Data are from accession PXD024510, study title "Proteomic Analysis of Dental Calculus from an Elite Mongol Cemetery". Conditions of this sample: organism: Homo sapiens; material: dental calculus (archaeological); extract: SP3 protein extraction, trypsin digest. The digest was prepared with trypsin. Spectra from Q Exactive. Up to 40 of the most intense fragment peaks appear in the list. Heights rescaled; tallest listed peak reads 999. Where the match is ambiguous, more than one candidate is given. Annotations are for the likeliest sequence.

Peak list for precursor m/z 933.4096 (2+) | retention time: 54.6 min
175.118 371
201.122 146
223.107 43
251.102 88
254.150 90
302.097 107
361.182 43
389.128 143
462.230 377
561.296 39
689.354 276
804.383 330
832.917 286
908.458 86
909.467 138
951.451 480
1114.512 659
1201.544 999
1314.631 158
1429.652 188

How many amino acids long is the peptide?
It contains 16 residues.

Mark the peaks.
175.118 is y1, 361.182 is y3, 462.230 is y4, 561.296 is y5, 689.354 is y6, 804.383 is y7, 951.451 is y8, 1114.512 is y9, 1201.544 is y10, 1314.631 is y11, 1429.652 is y12, 251.102 is b2, 223.107 is a2, 201.122 is LS internal, 302.097 is GED internal, 389.128 is SGED internal

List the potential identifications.
#1 YSGEDLSYFDQVTGER	almost certain, 99%

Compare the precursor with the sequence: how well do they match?
With a calculated m/z of 933.4130, the error comes to -3.7 ppm.

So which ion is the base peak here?
Assignment for m/z 1201.544: y10, i.e. the last 10 residues (SYFDQVTGER), charge 1+.